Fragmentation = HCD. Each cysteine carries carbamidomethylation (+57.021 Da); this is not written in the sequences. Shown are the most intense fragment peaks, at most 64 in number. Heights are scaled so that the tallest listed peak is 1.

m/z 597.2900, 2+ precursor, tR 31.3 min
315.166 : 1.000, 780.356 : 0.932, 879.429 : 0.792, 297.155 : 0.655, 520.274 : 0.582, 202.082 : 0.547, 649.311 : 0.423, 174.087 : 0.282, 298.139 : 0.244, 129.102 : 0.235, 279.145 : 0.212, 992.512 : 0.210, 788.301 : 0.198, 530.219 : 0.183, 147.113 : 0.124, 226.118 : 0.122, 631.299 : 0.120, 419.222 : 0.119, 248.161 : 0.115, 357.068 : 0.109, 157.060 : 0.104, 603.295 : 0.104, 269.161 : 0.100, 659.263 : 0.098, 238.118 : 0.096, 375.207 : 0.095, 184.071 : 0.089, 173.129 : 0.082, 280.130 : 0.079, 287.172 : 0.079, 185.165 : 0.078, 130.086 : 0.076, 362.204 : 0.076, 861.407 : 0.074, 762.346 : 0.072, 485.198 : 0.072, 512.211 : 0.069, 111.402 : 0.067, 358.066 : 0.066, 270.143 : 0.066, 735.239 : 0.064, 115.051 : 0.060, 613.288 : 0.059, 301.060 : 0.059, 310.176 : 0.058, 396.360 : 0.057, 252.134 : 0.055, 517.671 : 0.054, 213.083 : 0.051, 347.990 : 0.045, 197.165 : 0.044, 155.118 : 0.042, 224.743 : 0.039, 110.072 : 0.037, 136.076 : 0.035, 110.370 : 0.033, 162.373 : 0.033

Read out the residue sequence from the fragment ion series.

The neutral mass is 1192.565 Da for the 2+ precursor at m/z 597.2900.

y ions, from the C-terminus, starting at water plus a proton (19.018):
y1 147.113: +128.095 = K
y2 248.161: +101.048 = T
y3 362.204: +114.043 = N
y4 419.222: +57.018 = G
y5 520.274: +101.052 = T
y6 649.311: +129.037 = E
y7 780.356: +131.045 = M
y8 879.429: +99.073 = V
y9 992.512: +113.083 = L/I
Beyond the last y ion, up to the whole peptide (MH+): 201.06 = possibly N + S

Start at 1.007 (a proton) and follow the b series from the N-terminus:
b2 202.082: +201.075 = possibly N + S
b3 315.166: +113.084 = L/I

These steps get as far as <201.075>LVMETGNTK, leaving the gaps open. L is written for L/I.

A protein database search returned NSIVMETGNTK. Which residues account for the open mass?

201.075 = NS (calculated 201.075)
Its calculated mass is 1192.576 Da, and the precursor gives 1192.565.

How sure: fairly high
Fragment annotation: y1 147.113, y2 248.161, y3 362.204, y4 419.222, y5 520.274, y6 649.311, y7 780.356, y8 879.429, y9 992.512, b2 202.082, b3 315.166, y1-H2O 129.102, y1-NH3 130.086, y6-H2O 631.299, y7-H2O 762.346, y8-H2O 861.407, b2-H2O 184.071, b3-H2O 297.155, b3-NH3 298.139, a2 174.087, a3 287.172